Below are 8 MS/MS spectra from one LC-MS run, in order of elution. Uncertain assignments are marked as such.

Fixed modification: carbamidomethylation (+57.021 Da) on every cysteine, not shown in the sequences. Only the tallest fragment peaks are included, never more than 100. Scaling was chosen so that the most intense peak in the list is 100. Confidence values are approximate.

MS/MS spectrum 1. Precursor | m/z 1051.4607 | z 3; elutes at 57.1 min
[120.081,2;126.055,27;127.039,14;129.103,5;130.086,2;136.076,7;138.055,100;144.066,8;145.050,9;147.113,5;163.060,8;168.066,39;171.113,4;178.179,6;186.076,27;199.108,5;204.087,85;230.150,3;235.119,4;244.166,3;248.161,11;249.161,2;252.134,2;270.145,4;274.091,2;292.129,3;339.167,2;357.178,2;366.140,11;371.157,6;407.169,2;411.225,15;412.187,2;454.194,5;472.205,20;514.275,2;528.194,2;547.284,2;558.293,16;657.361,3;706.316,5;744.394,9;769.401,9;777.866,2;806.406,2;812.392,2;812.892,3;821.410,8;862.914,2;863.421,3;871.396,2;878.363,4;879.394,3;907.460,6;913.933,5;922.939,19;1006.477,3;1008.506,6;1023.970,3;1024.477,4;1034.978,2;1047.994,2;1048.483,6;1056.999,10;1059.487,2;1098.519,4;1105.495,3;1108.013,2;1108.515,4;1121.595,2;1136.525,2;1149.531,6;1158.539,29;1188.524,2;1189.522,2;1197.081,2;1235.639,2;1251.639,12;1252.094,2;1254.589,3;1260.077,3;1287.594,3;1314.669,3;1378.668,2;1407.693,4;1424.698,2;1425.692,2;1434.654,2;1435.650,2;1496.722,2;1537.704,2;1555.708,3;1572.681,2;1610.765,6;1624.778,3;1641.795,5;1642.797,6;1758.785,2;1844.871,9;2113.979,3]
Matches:
1. TPASDPHGDNLTYSVFYTK with an N-glycan of about 1038 Da, composition not settled, taking the precursor as the M+1 isotope peak, probability 90%
Observed mass: 3151.360 Da
Interpreted peaks: 147.113 y1 | 248.161 y2 | 411.225 y3 | 558.293 y4 | 657.361 y5 | 744.394 y6 | 907.460 y7 | 1008.506 y8 | 1121.595 y9 | 1235.639 y10 | 1407.693 y12 | 1641.795 y14 | 1006.477 y18++ | 199.108 b2 | 270.145 b3 | 357.178 b4 | 472.205 b5 | 706.316 b7 | 878.363 b9 | 1105.495 b11 | 1555.708 b15 | 129.103 y1-H2O | 130.086 y1-NH3 | 230.150 y2-H2O | 1624.778 y14-NH3 | 812.392 y14-H2O++ | 812.892 y14-NH3++ | 252.134 b3-H2O | 339.167 b4-H2O | 454.194 b5-H2O | 1188.524 b12-H2O | 1189.522 b12-NH3 | 1537.704 b15-H2O | 171.113 a2 | 138.055 ox HexNAc fragment | 144.066 ox HexNAc fragment | 168.066 ox HexNAc-2H2O | 186.076 ox HexNAc-H2O | 204.087 ox HexNAc | 366.140 ox HexHexNAc | 528.194 ox Hex2HexNAc | 1056.999 Y0++ | 1158.539 Y1++ | 1260.077 Y2++ | 235.119 int(PH) | 371.157 int(PASD) | 407.169 int(DPHG) | 412.187 int(FYT) | 120.081 immonium F | 136.076 immonium Y | 1642.797 y14 isotope

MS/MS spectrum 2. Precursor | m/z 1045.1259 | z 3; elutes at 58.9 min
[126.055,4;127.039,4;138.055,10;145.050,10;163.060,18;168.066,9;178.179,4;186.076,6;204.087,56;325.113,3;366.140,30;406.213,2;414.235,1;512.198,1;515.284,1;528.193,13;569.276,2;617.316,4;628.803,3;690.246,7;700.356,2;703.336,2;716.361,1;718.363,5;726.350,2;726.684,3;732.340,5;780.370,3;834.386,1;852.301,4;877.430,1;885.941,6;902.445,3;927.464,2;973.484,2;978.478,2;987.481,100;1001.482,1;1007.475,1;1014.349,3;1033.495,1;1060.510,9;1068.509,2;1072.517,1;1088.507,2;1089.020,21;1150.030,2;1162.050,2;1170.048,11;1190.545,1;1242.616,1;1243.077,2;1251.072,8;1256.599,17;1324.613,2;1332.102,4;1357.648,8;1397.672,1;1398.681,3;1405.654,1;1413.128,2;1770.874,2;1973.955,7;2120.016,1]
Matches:
1. ISN[Glycan:HexNAc2Hex5Fuc1]VTPADAGIYYCVK, probability 90%
Mass error: +3.0 ppm
Explained intensity: 78%
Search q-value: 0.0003
Observed mass: 3132.356 Da
Interpreted peaks: 406.213 y3 | 569.276 y4 | 732.340 y5 | 902.445 y7 | 973.484 y8 | 1088.507 y9 | 1256.599 y11 | 628.803 y11++ | 1357.648 y12 | 414.235 b4 | 515.284 b5 | 138.055 ox HexNAc fragment | 168.066 ox HexNAc-2H2O | 186.076 ox HexNAc-H2O | 204.087 ox HexNAc | 366.140 ox HexHexNAc | 512.198 ox HexHexNAcFuc | 528.193 ox Hex2HexNAc | 726.350 Y2+++ | 780.370 Y3+++ | 834.386 Y4+++ | 885.941 Y0++ | 987.481 Y1++ | 1060.510 Y1+Fuc++ | 1089.020 Y2++ | 1162.050 Y2+Fuc++ | 1170.048 Y3++ | 1251.072 Y4++ | 1332.102 Y5++ | 1770.874 Y0 | 1973.955 Y1 | 2120.016 Y1+Fuc | 726.684 Y2+++ isotope

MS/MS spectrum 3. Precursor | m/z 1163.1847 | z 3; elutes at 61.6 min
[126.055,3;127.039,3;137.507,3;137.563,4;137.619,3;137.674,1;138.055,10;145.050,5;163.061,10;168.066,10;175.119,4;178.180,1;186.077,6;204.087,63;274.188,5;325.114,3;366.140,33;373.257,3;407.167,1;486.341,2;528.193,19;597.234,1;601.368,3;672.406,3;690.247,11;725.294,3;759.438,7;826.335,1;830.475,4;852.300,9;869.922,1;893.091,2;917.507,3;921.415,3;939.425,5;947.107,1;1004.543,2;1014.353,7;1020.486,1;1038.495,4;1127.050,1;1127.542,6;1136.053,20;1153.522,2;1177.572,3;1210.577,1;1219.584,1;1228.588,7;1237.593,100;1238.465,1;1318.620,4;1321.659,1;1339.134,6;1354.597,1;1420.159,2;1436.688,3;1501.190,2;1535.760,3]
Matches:
1. YTCTAQTIVDNSSASADLVVR carrying about 1216 Da of N-glycan of unsettled composition, probability 90%
Observed mass: 3486.532 Da
Interpreted peaks: 175.119 y1 | 274.188 y2 | 373.257 y3 | 486.341 y4 | 601.368 y5 | 672.406 y6 | 759.438 y7 | 830.475 y8 | 917.507 y9 | 1004.543 y10 | 597.234 b5 | 725.294 b6 | 826.335 b7 | 939.425 b8 | 1038.495 b9 | 1153.522 b10 | 1354.597 b12 | 921.415 b8-H2O | 1020.486 b9-H2O | 138.055 ox HexNAc fragment | 168.066 ox HexNAc-2H2O | 186.077 ox HexNAc-H2O | 204.087 ox HexNAc | 366.140 ox HexHexNAc | 528.193 ox Hex2HexNAc | 893.091 Y2+++ | 947.107 Y3+++ | 1136.053 Y0++ | 1237.593 Y1++ | 1339.134 Y2++ | 1420.159 Y3++ | 1501.190 Y4++

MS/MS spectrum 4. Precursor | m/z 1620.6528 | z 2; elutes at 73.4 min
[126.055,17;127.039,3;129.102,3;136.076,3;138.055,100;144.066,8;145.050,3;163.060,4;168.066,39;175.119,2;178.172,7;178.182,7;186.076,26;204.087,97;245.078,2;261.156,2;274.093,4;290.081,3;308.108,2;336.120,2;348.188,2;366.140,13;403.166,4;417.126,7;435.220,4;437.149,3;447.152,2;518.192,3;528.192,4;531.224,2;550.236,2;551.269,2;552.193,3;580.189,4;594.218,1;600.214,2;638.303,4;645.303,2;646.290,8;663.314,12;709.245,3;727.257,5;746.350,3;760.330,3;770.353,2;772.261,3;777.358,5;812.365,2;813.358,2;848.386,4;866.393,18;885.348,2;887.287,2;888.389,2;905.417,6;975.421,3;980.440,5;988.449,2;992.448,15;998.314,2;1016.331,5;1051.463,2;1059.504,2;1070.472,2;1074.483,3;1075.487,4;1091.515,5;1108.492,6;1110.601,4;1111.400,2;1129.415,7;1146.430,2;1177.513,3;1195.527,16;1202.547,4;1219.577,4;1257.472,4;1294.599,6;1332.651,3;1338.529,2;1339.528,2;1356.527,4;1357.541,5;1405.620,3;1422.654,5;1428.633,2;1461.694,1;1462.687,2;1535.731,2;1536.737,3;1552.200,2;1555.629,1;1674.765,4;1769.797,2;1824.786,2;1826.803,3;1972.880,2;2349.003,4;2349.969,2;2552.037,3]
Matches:
1. VSGANPMSSNK plus an N-glycan near 2148 Da; its composition is open, taking the precursor as the M+1 isotope peak, probability 90%
Observed mass: 3239.291 Da
Interpreted peaks: 261.156 y2 | 348.188 y3 | 435.220 y4 | 663.314 y6 | 777.358 y7 | 848.386 y8 | 905.417 y9 | 992.448 y10 | 129.102 y1-H2O | 645.303 y6-H2O | 646.290 y6-NH3 | 760.330 y7-NH3 | 888.389 y9-NH3 | 975.421 y10-NH3 | 813.358 b9-H2O | 138.055 ox HexNAc fragment | 144.066 ox HexNAc fragment | 168.066 ox HexNAc-2H2O | 186.076 ox HexNAc-H2O | 204.087 ox HexNAc | 274.093 ox NeuAc-H2O | 366.140 ox HexHexNAc | 528.192 ox Hex2HexNAc | 1091.515 Y0 | 1294.599 Y1 | 403.166 int(PMSS)

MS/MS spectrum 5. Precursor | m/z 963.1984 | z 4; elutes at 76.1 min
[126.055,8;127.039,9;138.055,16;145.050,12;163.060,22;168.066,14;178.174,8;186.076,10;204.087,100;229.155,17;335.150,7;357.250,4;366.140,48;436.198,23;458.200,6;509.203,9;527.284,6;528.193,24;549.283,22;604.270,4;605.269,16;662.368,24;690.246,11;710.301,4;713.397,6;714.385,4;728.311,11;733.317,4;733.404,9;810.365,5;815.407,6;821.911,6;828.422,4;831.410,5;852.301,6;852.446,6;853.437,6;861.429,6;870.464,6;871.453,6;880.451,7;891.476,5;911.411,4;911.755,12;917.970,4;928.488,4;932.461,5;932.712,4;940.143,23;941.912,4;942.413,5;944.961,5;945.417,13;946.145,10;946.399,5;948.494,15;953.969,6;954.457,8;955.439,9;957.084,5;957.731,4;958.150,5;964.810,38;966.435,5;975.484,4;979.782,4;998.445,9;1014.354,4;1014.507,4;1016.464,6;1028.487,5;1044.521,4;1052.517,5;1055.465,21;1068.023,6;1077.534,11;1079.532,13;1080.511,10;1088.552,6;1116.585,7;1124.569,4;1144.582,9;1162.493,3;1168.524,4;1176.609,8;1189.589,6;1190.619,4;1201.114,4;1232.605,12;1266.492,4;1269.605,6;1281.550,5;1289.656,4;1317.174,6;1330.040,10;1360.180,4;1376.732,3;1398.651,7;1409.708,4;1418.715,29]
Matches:
1. GSQGQFPLTQN[Glycan:HexNAc2Hex5]VTVVEGGTAILTCR, probability 90%
Mass error: +3.6 ppm
Explained intensity: 43%
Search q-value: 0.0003
Observed mass: 3848.764 Da
Interpreted peaks: 335.150 y2 | 436.198 y3 | 549.283 y4 | 662.368 y5 | 733.404 y6 | 891.476 y8 | 948.494 y9 | 1077.534 y10 | 1176.609 y11 | 1376.732 y13 | 458.200 b5 | 605.269 b6 | 815.407 b8 | 1044.521 b10 | 138.055 ox HexNAc fragment | 168.066 ox HexNAc-2H2O | 186.076 ox HexNAc-H2O | 204.087 ox HexNAc | 366.140 ox HexHexNAc | 528.193 ox Hex2HexNAc | 946.145 Y1+++ | 1317.174 Y0++ | 1418.715 Y1++

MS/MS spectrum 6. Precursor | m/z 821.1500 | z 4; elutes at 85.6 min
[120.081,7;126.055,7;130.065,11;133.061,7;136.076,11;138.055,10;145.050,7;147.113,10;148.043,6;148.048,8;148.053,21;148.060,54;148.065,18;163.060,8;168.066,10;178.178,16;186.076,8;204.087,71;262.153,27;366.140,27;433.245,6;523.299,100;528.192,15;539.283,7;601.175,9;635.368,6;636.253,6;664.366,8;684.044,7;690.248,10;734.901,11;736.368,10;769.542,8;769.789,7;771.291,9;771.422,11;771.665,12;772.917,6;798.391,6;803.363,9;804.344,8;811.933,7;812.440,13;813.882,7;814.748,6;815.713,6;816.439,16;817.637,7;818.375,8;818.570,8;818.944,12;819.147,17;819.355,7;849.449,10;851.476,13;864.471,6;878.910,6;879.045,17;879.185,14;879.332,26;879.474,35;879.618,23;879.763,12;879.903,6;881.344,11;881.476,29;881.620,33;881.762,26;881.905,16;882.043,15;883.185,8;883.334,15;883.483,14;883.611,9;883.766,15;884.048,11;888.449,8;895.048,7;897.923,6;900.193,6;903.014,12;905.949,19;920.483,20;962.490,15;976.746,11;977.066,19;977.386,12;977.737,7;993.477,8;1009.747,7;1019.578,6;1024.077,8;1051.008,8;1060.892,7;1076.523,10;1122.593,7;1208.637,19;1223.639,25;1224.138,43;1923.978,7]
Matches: no peptide assigned
Observed mass: 3280.571 Da

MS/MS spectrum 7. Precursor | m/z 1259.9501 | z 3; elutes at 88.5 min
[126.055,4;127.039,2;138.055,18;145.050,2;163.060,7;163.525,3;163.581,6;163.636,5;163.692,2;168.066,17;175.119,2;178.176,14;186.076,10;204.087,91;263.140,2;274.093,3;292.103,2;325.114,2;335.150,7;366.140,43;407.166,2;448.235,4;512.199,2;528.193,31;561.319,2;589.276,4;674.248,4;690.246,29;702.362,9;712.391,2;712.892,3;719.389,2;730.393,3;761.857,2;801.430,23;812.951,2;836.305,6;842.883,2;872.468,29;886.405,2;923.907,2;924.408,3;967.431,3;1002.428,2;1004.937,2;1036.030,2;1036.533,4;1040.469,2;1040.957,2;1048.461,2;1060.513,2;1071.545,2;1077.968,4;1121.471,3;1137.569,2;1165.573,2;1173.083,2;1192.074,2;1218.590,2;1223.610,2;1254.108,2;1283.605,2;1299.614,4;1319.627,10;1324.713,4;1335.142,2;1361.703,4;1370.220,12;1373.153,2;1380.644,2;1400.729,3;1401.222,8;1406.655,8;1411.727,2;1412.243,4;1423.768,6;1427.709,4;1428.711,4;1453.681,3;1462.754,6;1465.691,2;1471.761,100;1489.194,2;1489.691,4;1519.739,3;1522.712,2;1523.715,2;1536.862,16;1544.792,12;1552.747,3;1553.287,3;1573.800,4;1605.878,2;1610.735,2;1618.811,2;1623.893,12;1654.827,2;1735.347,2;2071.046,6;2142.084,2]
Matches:
1. AAPYWIVAPQNLVLSPGENGTLICR plus an N-glycan near 1038 Da; its composition is open, probability 90%
Observed mass: 3776.828 Da
Interpreted peaks: 175.119 y1 | 335.150 y2 | 448.235 y3 | 561.319 y4 | 719.389 y6 | 589.276 b5 | 702.362 b6 | 801.430 b7 | 872.468 b8 | 1324.713 b12 | 1423.768 b13 | 1536.862 b14 | 1623.893 b15 | 1605.878 b15-H2O | 138.055 ox HexNAc fragment | 168.066 ox HexNAc-2H2O | 186.076 ox HexNAc-H2O | 204.087 ox HexNAc | 366.140 ox HexHexNAc | 512.199 ox HexHexNAcFuc | 528.193 ox Hex2HexNAc | 1370.220 Y0++ | 1471.761 Y1++ | 1544.792 Y1+Fuc++ | 1735.347 Y4++ | 730.393 int(PYWIVA)

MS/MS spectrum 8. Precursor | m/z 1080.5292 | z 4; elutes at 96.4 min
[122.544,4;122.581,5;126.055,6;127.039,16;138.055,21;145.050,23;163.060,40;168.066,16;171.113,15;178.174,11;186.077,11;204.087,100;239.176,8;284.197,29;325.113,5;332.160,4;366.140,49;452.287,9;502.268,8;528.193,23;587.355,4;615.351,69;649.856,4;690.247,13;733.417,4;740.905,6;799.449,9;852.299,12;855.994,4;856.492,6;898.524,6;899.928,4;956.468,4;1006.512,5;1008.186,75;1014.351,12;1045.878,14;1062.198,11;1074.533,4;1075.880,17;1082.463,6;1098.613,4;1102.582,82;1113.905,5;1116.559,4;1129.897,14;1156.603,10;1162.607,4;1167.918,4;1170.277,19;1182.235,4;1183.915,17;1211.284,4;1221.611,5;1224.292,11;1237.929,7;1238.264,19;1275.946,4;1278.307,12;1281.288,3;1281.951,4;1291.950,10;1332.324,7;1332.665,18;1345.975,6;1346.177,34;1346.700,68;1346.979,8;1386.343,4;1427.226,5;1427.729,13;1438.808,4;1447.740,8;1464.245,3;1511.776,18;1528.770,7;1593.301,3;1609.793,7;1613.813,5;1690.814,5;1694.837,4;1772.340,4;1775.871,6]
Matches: no reliable match
Observed mass: 4318.088 Da

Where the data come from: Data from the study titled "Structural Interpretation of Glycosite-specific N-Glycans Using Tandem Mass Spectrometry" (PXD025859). Sample details: organism: Mus musculus; material: brain; treatment: hexosaminidase. The sample was digested using trypsin. The mass spectrometer used was Orbitrap Fusion Lumos, with HCD as the fragmentation method.